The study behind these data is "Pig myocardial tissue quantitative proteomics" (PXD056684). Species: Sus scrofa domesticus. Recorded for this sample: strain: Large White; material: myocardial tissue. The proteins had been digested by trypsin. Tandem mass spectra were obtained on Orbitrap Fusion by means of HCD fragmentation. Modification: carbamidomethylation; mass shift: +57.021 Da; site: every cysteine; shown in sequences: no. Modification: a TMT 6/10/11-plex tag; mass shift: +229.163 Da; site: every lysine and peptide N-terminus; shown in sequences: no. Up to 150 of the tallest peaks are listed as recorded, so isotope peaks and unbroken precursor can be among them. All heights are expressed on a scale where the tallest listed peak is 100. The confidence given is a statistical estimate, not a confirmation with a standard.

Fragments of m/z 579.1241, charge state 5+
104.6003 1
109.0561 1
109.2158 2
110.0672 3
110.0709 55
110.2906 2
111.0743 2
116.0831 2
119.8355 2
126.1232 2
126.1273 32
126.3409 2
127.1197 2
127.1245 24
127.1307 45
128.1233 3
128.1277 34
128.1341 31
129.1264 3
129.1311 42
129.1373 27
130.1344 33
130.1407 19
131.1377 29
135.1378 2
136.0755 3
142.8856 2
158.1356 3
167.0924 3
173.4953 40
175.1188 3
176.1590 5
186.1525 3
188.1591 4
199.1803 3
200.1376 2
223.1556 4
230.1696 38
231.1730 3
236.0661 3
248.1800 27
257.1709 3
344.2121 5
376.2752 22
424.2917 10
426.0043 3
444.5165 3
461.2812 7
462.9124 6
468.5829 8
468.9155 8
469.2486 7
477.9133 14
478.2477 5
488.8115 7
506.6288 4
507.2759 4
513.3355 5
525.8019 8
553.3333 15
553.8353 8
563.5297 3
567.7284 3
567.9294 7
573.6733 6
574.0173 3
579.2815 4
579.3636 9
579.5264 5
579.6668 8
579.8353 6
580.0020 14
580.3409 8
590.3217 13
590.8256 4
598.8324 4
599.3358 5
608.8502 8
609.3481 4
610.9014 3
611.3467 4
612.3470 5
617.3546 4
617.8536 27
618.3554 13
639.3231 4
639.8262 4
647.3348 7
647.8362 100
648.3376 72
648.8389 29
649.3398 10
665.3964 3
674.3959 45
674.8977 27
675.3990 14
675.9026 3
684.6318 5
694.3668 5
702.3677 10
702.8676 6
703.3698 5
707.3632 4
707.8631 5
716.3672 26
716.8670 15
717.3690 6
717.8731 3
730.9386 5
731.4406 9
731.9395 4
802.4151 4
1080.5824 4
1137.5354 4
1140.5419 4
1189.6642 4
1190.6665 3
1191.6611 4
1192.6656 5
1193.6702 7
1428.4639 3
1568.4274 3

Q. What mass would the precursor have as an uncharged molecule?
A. Computed: 2890.584 Da. Method: (m/z − 1.00728) × 5.

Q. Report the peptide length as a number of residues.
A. 16 residues.

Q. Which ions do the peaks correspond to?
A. 647.84 is b7(2+); 648.34 is b7(2+) 13C; 110.07 is immonium H; 674.40 is y7(2+); 127.13 is reporter; 129.13 is reporter; 230.17 is cleaved tag; 128.13 is reporter; 130.13 is reporter; 126.13 is reporter; 128.13 is reporter; 648.84 is b7(2+) 13C2; 131.14 is reporter; 129.14 is reporter; 617.85 is y6(2+); 674.90 is y7(2+) 13C; 716.37 is b8(2+); 127.12 is reporter; 376.28 is y1; 130.14 is reporter; 553.33 is y5(2+); 716.87 is b8(2+) 13C; 675.40 is y7(2+) 13C2; 477.91 is b8(3+); 618.36 is y6(2+) 13C; 590.32 is b6(2+); 649.34 is b7(2+) 13C3; 424.29 is y3(2+); 731.44 is y8(2+) 13C; 553.84 is y5(2+) 13C; 525.80 is b5(2+); 608.85 is y6-18(2+); 488.81 is y4(2+); 461.28 is b4(2+); 717.37 is b8(2+) 13C2; 730.94 is y8(2+); 344.21 is b1; 478.25 is b8(3+) 13C; 707.86 is b8-18(2+) 13C; 707.36 is b8-18(2+); 507.28 is b2; 731.94 is y8(2+) 13C2; 609.35 is y6-18(2+) 13C; 590.83 is b6(2+) 13C; 717.87 is b8(2+) 13C3; 136.08 is immonium Y; 675.90 is y7(2+) 13C3; 665.40 is y7-18(2+); 231.17 is cleaved tag 13C; 129.13 is reporter; 128.12 is reporter; 111.07 is immonium H 13C; 126.12 is reporter; 127.12 is reporter

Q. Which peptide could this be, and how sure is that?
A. NYGKEEDHILEEENKK
Confidence: almost certain, 99%

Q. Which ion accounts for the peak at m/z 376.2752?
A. mz=376.2752; ion=y1; description=the last residue (K), charge 1+

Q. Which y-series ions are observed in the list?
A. y1, y3, y4, y5, y6, y7 and y8.

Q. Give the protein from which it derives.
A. B-cell receptor-associated protein (BCAP29, A0A8D0TS41), residues 164 to 179.

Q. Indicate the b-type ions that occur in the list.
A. b1, b2, b4, b5, b6, b7 and b8.